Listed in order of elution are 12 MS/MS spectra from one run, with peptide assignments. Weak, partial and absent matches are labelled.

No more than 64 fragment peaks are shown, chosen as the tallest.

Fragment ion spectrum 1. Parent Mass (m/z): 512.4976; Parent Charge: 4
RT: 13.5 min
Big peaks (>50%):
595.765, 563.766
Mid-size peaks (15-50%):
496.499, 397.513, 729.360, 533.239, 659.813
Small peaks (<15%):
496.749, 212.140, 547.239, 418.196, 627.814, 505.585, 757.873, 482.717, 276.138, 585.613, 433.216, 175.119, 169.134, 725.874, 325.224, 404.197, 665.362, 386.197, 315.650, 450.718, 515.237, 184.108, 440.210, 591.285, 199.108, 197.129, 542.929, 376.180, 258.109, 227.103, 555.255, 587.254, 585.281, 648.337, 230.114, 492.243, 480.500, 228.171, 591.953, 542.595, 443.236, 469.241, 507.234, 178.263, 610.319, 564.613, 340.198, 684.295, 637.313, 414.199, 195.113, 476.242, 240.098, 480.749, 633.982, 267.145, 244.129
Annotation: 169.134 (internal PV-28), 175.119 (y1), 197.129 (internal PV), 199.108 (internal EP-28), 212.140 (b2-64), 227.103 (internal EP), 228.171 (internal VK), 230.114 (internal QE-28), 240.098 (internal QE-18), 258.109 (internal QE), 276.138 (b2), 315.650 (b5^2+), 325.224 (internal PVK), 340.198 (b3-64), 386.197 (y7-64^2+), 397.513 (y10^3+), 404.197 (b3), 418.196 (y7^2+), 440.210 (y11^3+), 443.236 (y4-64), 450.718 (y8-64^2+), 469.241 (b8-17^2+), 482.717 (y8^2+), 496.499 (precursor-64^4+), 496.749 (precursor-64^4+ iso1), 505.585 (y13^3+), 507.234 (y4), 515.237 (y9-64^2+), 533.239 (b4), 547.239 (y9^2+), 563.766 (y10-64^2+), 587.254 (y10-17^2+), 591.285 (y15^3+), 595.765 (y10^2+), 627.814 (y11-64^2+), 633.982 (y16^3+), 659.813 (y11^2+), 665.362 (b6-64), 684.295 (internal PEEGRD), 725.874 (y13-64^2+), 729.360 (b6), 757.873 (y13^2+)
Ranking:
#1 M(ox)KQEPVKPEEGRDM(ox)ANR | 0.99

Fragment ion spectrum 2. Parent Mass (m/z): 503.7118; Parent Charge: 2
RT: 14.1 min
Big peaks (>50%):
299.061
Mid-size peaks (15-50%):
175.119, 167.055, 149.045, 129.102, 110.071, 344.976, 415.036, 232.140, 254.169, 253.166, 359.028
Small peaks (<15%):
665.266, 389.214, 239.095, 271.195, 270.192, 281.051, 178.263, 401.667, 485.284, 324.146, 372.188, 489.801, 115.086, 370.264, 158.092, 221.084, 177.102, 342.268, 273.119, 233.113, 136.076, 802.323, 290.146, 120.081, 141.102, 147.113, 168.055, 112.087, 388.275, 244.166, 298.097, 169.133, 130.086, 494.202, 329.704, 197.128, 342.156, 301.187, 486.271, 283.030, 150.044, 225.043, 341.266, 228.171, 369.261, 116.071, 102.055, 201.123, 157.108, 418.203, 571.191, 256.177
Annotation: 110.071 (imm. H), 112.087 (imm. R-17), 120.081 (imm. F), 157.108 (y1-18), 158.092 (y1-17), 175.119 (y1), 177.102 (a2), 232.140 (y2), 324.146 (b3-18), 342.156 (b3), 401.667 (y7^2+), 418.203 (y4), 665.266 (y6), 802.323 (y7)
Ranking:
#1 GFHC(cam)SADGR | 0.65

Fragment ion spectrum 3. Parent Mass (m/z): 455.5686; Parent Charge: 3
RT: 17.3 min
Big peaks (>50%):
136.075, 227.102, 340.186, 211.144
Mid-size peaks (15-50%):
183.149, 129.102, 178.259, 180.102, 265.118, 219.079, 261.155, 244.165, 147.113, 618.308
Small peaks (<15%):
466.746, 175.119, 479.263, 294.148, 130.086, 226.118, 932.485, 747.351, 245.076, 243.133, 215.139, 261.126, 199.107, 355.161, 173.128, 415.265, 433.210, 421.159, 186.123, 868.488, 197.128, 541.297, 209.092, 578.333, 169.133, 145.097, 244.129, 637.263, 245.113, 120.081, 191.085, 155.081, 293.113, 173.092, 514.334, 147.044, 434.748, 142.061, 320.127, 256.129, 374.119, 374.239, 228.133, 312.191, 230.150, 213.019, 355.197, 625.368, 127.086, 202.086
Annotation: 129.102 (y1-18), 130.086 (y1-17), 147.113 (y1), 197.128 (b2-64), 230.150 (y2-64), 261.126 (b2), 294.148 (y2), 415.265 (y4-64), 433.210 (b4), 434.748 (y8-64^2+), 466.746 (y8^2+), 479.263 (y4), 514.334 (y5-64), 578.333 (y5), 868.488 (y8-64), 932.485 (y8)
Ranking:
#1 IM(ox)ATPEQVGKM(ox)K | 0.90

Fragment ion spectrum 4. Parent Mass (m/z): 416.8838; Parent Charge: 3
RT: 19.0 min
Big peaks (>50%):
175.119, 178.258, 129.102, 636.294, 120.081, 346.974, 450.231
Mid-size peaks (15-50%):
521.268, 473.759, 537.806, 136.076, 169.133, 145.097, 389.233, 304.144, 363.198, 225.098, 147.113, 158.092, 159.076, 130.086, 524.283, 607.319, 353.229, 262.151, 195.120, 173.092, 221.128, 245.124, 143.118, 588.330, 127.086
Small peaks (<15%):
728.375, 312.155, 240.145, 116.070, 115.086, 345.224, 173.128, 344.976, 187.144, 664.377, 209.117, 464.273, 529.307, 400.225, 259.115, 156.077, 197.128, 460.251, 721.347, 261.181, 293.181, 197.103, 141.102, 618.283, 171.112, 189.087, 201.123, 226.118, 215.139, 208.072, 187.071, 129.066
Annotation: 158.092 (y1-17), 175.119 (y1), 209.117 (b3^2+), 240.145 (b2-64), 245.124 (y2-17), 262.151 (y2), 304.144 (b2), 312.155 (internal PVD), 353.229 (b3-64), 363.198 (y3), 389.233 (a3), 450.231 (y4), 521.268 (y5), 618.283 (y6-18), 636.294 (y6), 664.377 (b6-64), 728.375 (b6)
Ranking:
#1 M(ox)RIPVDASTSR | 0.99

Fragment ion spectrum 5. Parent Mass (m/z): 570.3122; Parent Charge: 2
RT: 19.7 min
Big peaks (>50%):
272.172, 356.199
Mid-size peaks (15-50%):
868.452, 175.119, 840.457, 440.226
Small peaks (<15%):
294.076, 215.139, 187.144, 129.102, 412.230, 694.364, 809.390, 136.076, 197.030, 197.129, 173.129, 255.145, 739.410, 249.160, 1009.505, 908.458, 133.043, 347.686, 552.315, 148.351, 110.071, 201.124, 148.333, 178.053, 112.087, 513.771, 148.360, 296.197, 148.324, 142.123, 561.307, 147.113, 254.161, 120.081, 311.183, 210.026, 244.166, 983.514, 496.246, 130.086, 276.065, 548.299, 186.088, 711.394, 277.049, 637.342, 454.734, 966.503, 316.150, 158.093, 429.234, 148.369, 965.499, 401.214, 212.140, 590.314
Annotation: 112.087 (imm. R-17), 158.093 (y1-17), 173.129 (internal TV-28), 175.119 (y1), 187.144 (a2), 197.129 (b2-18), 201.124 (internal TV), 215.139 (b2), 254.161 (y2-18), 255.145 (y2-17), 272.172 (y2), 296.197 (b3-18), 311.183 (internal GPR), 316.150 (internal TVD), 347.686 (y6-17^2+), 356.199 (y6^2+), 401.214 (y3), 429.234 (b4), 440.226 (internal GPRE), 454.734 (y8-17^2+), 513.771 (y9^2+), 561.307 (precursor-18^2+), 637.342 (y5-17), 694.364 (y6-17), 711.394 (y6), 739.410 (b7), 809.390 (y7-17), 840.457 (a8), 868.452 (b8), 908.458 (y8-17), 965.499 (b9), 966.503 (b9 iso1), 1009.505 (y9-17)
Ranking:
#1 ITVDGPREPR | 0.99

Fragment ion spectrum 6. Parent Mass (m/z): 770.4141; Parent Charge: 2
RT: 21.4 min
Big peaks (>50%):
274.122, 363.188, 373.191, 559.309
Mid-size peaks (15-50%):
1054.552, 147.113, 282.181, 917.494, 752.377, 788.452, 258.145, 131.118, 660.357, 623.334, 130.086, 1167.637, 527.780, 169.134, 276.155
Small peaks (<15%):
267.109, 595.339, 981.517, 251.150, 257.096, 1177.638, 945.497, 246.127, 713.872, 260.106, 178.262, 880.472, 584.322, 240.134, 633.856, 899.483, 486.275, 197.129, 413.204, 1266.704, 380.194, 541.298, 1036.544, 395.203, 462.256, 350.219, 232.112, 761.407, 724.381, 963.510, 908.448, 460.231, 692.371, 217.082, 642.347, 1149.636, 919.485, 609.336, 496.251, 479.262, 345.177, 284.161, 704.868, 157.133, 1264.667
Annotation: 130.086 (y1-17), 147.113 (y1), 169.134 (internal PV-28), 197.129 (internal PV), 217.082 (internal SE), 232.112 (internal C(cam)V-28), 246.127 (a2), 251.150 (internal LH), 258.145 (y2-18), 260.106 (internal C(cam)V), 267.109 (internal HE), 274.122 (b2), 276.155 (y2), 284.161 (internal PVS), 345.177 (y3-18), 350.219 (internal VLH), 363.188 (y3), 373.191 (b3), 380.194 (internal LHE), 395.203 (internal HEK), 413.204 (internal PVSE), 462.256 (y4), 479.262 (internal VLHE), 486.275 (b4), 496.251 (internal HEKT), 527.780 (y9^2+), 541.298 (y5-18), 559.309 (y5), 584.322 (y10^2+), 595.339 (a5), 623.334 (b5), 633.856 (y11^2+), 642.347 (y6-18), 660.357 (y6), 704.868 (y12-18^2+), 713.872 (y12^2+), 724.381 (a6), 752.377 (b6), 761.407 (precursor-18^2+), 788.452 (y7), 880.472 (b7), 899.483 (y8-18), 917.494 (y8), 963.510 (b8-18), 981.517 (b8), 1036.544 (y9-18), 1054.552 (y9), 1149.636 (y10-18), 1167.637 (y10), 1177.638 (b10), 1264.667 (b11), 1266.704 (y11)
Ranking:
#1 LC(cam)VLHEKTPVSEK | 0.99

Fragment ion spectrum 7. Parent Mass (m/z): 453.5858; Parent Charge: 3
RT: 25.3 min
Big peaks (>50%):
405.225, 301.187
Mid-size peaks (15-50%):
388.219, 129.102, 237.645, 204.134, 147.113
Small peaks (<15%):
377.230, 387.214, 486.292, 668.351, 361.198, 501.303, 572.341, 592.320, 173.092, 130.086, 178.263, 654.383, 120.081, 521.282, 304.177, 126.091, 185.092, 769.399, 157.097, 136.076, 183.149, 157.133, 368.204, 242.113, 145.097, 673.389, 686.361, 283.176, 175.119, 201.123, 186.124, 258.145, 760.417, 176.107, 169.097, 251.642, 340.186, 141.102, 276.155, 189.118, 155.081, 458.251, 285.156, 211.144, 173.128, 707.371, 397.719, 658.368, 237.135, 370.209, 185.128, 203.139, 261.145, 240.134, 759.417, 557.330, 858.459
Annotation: 120.081 (imm. F), 129.102 (y1-18), 130.086 (y1-17), 145.097 (internal TA-28), 147.113 (y1), 155.081 (internal PG), 157.097 (internal PS-28), 157.133 (internal AL-28), 173.092 (internal TA), 173.128 (internal LS-28), 185.092 (internal PS), 185.128 (internal AL), 186.124 (y2-18), 201.123 (internal LS), 204.134 (y2), 242.113 (internal SPG), 251.642 (b4^2+), 283.176 (y3-18), 301.187 (y3), 304.177 (b2), 370.209 (y4-18), 377.230 (a3), 387.214 (b3-18), 388.219 (y4), 405.225 (b3), 501.303 (y5), 572.341 (y6), 658.368 (a6), 668.351 (b6-18), 673.389 (y7), 686.361 (b6), 760.417 (y8), 769.399 (b7-18)
Ranking:
#1 RFTPPSTALSPGK | 0.99

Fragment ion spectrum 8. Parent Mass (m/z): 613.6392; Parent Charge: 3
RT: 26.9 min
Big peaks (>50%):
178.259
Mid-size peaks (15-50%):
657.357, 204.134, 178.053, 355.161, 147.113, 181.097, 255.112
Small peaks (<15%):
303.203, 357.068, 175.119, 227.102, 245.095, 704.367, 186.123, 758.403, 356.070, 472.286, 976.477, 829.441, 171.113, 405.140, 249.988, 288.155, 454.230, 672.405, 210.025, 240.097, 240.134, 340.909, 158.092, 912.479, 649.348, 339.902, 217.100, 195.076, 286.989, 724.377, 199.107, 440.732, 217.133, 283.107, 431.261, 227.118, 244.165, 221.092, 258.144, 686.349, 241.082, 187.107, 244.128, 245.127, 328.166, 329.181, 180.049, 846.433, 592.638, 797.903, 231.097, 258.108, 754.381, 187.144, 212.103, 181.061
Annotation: 147.113 (y1), 181.097 (b2-64), 186.123 (y2-18), 187.107 (y2-17), 204.134 (y2), 217.100 (a2), 245.095 (b2), 303.203 (y3), 328.166 (b3-64), 329.181 (y6^2+), 355.161 (internal PEQ), 431.261 (y4), 454.230 (internal PEQV), 657.357 (y6), 686.349 (b6-64), 724.377 (y13^2+), 758.403 (y7), 797.903 (y14^2+), 829.441 (y8), 846.433 (y15^2+), 912.479 (y9-64), 976.477 (y9)
Ranking:
#1 M(ox)PFTEKIM(ox)ATPEQVGK | 0.99

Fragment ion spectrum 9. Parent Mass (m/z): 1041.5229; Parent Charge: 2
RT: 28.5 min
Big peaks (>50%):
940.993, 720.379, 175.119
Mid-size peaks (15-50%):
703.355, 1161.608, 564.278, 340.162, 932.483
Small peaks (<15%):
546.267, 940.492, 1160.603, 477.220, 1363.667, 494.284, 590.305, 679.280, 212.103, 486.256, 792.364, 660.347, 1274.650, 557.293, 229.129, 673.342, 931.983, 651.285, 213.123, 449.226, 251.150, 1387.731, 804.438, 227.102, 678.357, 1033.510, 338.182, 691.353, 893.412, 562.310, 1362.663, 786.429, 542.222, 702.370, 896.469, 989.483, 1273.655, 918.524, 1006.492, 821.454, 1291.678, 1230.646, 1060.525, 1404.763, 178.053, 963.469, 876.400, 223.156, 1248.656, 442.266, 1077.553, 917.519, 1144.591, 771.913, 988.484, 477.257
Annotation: 175.119 (y1), 340.162 (internal PNQ), 477.220 (internal PNQH), 477.257 (y3-17), 494.284 (y3), 542.222 (b5), 546.267 (internal PEYR), 590.305 (internal PNQHL), 651.285 (a6), 679.280 (b6), 691.353 (internal PNQHLT), 702.370 (y5-18), 703.355 (y5-17), 720.379 (y5), 792.364 (b7), 893.412 (b8), 931.983 (y15-17^2+), 932.483 (y15-17^2+ iso1), 940.492 (y15^2+), 963.469 (y7), 988.484 (b9-18), 1006.492 (b9), 1273.655 (y10-17), 1362.663 (b12)
Ranking:
#1 SDPNQHLTIIQDPEYRR | 0.99

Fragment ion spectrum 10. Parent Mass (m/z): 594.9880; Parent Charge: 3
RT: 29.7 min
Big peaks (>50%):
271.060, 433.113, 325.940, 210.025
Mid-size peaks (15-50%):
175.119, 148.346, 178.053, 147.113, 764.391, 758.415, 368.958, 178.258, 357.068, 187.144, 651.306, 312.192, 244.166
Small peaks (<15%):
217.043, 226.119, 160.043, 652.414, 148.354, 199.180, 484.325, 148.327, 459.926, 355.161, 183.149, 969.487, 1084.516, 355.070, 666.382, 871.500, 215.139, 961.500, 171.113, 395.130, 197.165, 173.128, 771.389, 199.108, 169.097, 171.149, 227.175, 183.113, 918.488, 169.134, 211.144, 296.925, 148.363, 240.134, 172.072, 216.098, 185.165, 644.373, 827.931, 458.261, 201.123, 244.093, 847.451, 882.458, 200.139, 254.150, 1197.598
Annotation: 147.113 (y1), 201.123 (y4-17^2+), 312.192 (b3-17), 458.261 (b4), 666.382 (y6), 771.389 (y14^2+), 827.931 (y15^2+), 882.458 (y8), 969.487 (y9), 1084.516 (y10), 1197.598 (y11)
Ranking:
#1 KLSEKLDSTDFTGTIK | 0.90

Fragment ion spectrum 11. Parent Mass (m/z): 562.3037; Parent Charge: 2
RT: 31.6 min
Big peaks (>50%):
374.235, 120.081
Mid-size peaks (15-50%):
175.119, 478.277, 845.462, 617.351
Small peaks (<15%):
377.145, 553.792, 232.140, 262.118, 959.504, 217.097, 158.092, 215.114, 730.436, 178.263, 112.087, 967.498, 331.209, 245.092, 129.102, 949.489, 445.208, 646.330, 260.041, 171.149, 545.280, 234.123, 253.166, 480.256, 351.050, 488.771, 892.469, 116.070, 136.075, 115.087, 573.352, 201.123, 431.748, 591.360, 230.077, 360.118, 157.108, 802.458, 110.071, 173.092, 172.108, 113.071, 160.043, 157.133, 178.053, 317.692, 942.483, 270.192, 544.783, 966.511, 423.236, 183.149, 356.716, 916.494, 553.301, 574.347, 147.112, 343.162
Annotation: 112.087 (imm. R-17), 120.081 (imm. F), 157.108 (y1-18), 158.092 (y1-17), 175.119 (y1), 215.114 (y2-17), 230.077 (internal ND), 232.140 (y2), 234.123 (a2), 245.092 (b2-17), 262.118 (b2), 270.192 (internal LR), 317.692 (y5^2+), 331.209 (y3), 343.162 (internal NDL), 360.118 (b3-17), 374.235 (y6^2+), 377.145 (b3), 423.236 (y7-17^2+), 431.748 (y7^2+), 478.277 (y4), 480.256 (y8-17^2+), 488.771 (y8^2+), 553.301 (precursor-18^2+), 553.792 (precursor-17^2+), 617.351 (y5-17), 646.330 (b5), 730.436 (y6-17), 845.462 (y7-17), 892.469 (b7), 949.489 (b8), 959.504 (y8-17)
Ranking:
#1 FNDLRFVGR | 0.99

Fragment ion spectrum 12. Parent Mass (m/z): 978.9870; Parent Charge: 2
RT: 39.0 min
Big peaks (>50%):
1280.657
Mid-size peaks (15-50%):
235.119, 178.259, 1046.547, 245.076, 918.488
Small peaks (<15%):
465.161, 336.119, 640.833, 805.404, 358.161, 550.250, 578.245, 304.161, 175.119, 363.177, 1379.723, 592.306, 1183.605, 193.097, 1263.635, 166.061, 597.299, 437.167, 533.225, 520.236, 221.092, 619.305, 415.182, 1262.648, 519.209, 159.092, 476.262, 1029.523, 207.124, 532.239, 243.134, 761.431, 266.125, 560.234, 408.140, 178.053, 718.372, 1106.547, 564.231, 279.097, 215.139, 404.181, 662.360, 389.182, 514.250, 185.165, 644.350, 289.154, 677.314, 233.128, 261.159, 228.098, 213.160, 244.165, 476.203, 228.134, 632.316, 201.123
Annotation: 175.119 (y1), 185.165 (internal LV-28), 193.097 (a2), 201.123 (internal IS), 207.124 (internal PH-28), 213.160 (internal LV), 215.139 (internal EL-28), 221.092 (b2), 235.119 (internal PH), 243.134 (internal EL), 245.076 (internal DE), 266.125 (internal HQ), 279.097 (internal YD), 304.161 (y2), 336.119 (b3), 358.161 (internal DEL), 363.177 (internal PHQ), 408.140 (internal YDE), 437.167 (a4), 465.161 (b4), 476.262 (internal PHQI), 520.236 (y4), 550.250 (a5), 560.234 (b5-18), 578.245 (b5), 592.306 (y10^2+), 619.305 (y5), 632.316 (y11-17^2+), 640.833 (y11^2+), 662.360 (internal PHQISV), 677.314 (b6), 718.372 (y6), 805.404 (y7), 918.488 (y8), 1029.523 (y9-17), 1046.547 (y9), 1183.605 (y10), 1262.648 (y11-18), 1263.635 (y11-17), 1280.657 (y11), 1379.723 (y12)
Ranking:
#1 GYDELVPHQISVVSEER | 0.99

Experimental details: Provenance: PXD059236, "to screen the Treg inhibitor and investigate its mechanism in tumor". Species of origin: Homo sapiens. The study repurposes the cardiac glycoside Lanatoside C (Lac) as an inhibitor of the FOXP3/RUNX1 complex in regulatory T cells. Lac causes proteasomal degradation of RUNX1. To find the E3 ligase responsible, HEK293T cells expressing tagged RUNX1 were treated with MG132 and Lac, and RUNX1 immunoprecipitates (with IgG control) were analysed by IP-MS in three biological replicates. Sample conditions: strain: HEK293T expressing RUNX1-Clu-Myc; genotype: overexpression of RUNX1-Clu-Myc; treatment: MG132 then Lanatoside C; dose: MG132 5 µM; time: MG132 1 h, then Lanatoside C 6 h. Peptides were generated by digestion with trypsin. Run on Orbitrap Fusion Lumos, fragmented with HCD.